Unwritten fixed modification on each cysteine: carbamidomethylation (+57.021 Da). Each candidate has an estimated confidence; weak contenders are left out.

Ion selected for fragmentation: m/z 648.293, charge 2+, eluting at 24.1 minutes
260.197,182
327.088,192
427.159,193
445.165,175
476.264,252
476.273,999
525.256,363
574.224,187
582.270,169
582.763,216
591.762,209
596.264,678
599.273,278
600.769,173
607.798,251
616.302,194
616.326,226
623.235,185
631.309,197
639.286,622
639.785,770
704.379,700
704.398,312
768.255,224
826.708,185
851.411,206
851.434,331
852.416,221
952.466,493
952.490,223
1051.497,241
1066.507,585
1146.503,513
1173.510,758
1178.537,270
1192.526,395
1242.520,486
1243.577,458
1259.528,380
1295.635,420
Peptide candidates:
1. NDNTM(+15.99)EVTDLK 0.99
Modified residues: oxidation on M5
Monoisotopic mass: 1294.5711 Da
Matched intensity: 41%
Bond coverage: 6 of 10
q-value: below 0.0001
Precursor neutral mass: 1294.571 Da
Residues the ladder does not order: N1-D2, E6-V7, T8-D9, L10-K11
Annotated peaks: 476.273 = y4 | 639.785 = p-NH3++ | 704.379 = y6 | 639.286 = p-H2O++ | 1066.507 = y9 | 952.466 = y8 | 852.416 = y7 iso1 | 582.763 = y10-NH3++ | 851.411 = y7 | 427.159 = b4-H2O | 327.088 = b3-NH3 | 260.197 = y2 | 445.165 = b4 | 582.270 = y10-H2O++

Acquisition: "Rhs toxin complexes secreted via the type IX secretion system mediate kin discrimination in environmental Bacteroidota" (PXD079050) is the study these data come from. Sample source (organism): Chryseobacterium nematophagum. Recorded for this sample: material: culture supernatant (secreted proteins); genotype: wild type; time: overnight culture; extract: TCA precipitation. Peptides were generated by digestion with trypsin. MS used: timsTOF HT.